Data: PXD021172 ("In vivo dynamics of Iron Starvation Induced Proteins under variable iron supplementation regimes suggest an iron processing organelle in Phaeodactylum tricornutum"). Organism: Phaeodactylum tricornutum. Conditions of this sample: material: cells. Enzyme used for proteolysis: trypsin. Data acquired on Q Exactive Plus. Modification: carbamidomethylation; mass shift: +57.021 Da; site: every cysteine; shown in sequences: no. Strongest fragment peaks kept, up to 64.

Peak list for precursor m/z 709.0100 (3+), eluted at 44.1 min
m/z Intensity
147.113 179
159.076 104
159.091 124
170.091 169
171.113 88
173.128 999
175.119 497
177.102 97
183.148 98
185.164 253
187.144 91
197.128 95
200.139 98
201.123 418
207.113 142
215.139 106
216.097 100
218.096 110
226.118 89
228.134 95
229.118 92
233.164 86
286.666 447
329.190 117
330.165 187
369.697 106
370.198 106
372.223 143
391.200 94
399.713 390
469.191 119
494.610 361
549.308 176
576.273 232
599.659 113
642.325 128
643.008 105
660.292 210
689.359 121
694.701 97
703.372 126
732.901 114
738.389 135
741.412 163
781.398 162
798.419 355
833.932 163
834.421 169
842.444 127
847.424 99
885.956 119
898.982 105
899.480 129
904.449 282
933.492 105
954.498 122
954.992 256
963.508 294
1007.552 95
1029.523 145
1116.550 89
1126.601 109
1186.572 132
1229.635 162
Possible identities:
  AYGGVGDASVVSSAGGTLGENTR (0.60)
  anything else (0.40)
Precursor neutral mass: 2124.008 Da
Peak assignments: 175.119: y1, 207.113: a2, 576.273: y5, 689.359: y6, 847.424: y8, 904.449: y9
Likely interfering peptide: TVEISDLRDSLVPESRPGR (3+), giving 201.123: b2, 329.190: y3, 330.165: b3, 798.419: y7, 1029.523: b9, 1116.550: b10, 1229.635: b11